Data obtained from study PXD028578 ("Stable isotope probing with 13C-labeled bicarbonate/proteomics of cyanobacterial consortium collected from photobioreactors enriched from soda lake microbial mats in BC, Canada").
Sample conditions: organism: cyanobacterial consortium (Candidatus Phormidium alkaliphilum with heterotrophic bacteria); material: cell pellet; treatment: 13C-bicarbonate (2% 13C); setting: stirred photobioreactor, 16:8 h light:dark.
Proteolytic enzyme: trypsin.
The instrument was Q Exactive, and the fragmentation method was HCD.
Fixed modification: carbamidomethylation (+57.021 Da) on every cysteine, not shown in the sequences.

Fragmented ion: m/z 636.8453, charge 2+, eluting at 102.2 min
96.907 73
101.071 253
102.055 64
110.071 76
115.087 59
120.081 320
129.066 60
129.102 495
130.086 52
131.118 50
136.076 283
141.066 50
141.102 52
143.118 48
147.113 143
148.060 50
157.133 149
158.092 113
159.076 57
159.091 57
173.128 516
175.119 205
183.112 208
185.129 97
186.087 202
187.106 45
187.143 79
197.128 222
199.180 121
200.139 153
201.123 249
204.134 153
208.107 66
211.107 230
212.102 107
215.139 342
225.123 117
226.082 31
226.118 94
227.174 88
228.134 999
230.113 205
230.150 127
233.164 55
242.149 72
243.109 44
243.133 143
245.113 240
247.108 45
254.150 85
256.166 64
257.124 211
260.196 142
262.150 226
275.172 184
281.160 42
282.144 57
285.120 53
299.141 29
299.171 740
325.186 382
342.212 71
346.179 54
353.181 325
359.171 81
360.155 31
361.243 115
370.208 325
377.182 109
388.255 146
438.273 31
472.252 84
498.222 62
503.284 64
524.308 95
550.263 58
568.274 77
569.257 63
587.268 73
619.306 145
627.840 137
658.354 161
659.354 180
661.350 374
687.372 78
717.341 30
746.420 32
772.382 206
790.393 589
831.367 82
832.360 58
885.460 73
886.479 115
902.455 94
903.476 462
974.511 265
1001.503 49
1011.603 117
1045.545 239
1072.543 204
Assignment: LNAAIEGTDLAGK
Reliability: 0.99
Mods: none | Chemical formula: C54H93N15O20 | Calculated monoisotopic mass: 1271.6721 Da | Precursor error: +3.1 ppm | Cleavages seen: 10 of 12 | Observed mass: 1271.676 Da
Fragment ions: 228.134 b2, 299.171 b3, 790.393 y8, 129.102 y1-H2O, 903.476 y9, 661.350 y7, 353.181 b4-NH3, 370.208 b4, 974.511 y10, 1045.545 y11, 211.107 b2-NH3, 257.124 internal-NAA, 772.382 y8-H2O, 275.172 y3, 200.139 a2, 204.134 y2, 388.255 y4, 147.113 y1, 627.840 parent-H2O²⁺, 885.460 y9-H2O, 242.149 internal-LAG, 342.212 a4, 102.055 imm(E), 503.284 y5, 256.166 internal-AAI, 282.144 b3-NH3, 130.086 y1-NH3, 187.106 y2-NH3, 281.160 b3-H2O